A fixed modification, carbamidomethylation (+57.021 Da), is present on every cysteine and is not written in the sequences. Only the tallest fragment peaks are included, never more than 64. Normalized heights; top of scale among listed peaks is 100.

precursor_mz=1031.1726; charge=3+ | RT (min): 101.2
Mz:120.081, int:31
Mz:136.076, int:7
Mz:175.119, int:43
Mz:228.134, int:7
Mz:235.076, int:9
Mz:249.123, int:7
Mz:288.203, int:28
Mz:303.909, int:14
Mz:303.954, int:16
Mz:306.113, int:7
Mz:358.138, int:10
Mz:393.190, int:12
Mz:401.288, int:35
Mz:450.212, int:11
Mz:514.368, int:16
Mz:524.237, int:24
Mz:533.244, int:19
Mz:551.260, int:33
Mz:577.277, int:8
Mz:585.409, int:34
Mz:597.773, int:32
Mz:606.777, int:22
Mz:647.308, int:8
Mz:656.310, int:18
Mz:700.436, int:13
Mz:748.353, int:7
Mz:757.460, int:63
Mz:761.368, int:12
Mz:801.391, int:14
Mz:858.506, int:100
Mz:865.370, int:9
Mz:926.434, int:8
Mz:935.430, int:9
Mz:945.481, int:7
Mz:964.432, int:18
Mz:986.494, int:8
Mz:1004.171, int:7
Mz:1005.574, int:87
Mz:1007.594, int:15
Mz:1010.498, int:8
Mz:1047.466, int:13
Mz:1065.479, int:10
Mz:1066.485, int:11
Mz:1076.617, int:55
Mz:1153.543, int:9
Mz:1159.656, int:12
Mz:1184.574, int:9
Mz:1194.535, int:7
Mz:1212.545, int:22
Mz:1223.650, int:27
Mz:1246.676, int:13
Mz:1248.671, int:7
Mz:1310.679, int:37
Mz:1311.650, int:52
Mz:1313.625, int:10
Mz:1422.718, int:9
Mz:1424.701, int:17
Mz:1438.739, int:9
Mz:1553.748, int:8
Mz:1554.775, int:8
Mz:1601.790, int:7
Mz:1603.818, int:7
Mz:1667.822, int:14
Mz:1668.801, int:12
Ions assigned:
- y1 +R, 175.12
- y2 +I, 288.20
- y3 +L, 401.29
- y4 +L, 514.37
- y5 +A, 585.41
- y6 +D, 700.44
- y7 +G, 757.46
- y8 +T, 858.51
- y9 +F, 1005.57
- y10 +A, 1076.62
- y11 +M[+15.9949], 1223.65
- y12 +S, 1310.68
- y13 +Q, 1438.74
- y15 +ND, 1667.82
- b5, 450.21
- b6 +T, 551.26
- b9 +PGC, 865.37
- b10 +V, 964.43
- b11 +T, 1065.48
- b11++, 533.24
- b12 +F, 1212.55
- b12++, 606.78
- b13++ +V, 656.31
- b14 +L, 1424.70
- y11-CH4SO, 1159.66
- y12-CH4SO, 1246.68
- y15-CH4SO, 1603.82
- b11-H2O, 1047.47
- b11-H2O++, 524.24
- b12-H2O, 1194.54
- b12-H2O++, 597.77
- b13-H2O++, 647.31
- b15-NH3++, 761.37
- a3, 228.13
- internal SM[+15.9949], 235.08
- internal TF, 249.12
- internal SM[+15.9949]A, 306.11
- internal NDQ, 358.14
- internal PGHT, 393.19
- Imm-F, 120.08
- b11 M+1, 1066.49
Assignment: ASPGHTPGCVTFVLNDQSM[+15.9949]AFTGDALLIR 99%
Formula: C134H211N37O43S2 | Mass error: +1.8 ppm | Cleavages seen: 21 of 28 | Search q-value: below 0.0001 | Protein: Persulfide dioxygenase ETHE1, mitochondrial (Ethe1, Q9DCM0) | Residues: 131-159 | Species: Mus musculus

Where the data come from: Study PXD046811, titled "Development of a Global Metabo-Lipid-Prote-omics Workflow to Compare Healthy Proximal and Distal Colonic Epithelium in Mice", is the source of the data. Taxon: Mus musculus. Recorded for this sample: genotype: wild type; health: healthy. The digestion used trypsin. Which instrument and fragmentation? Q Exactive HF-X and HCD.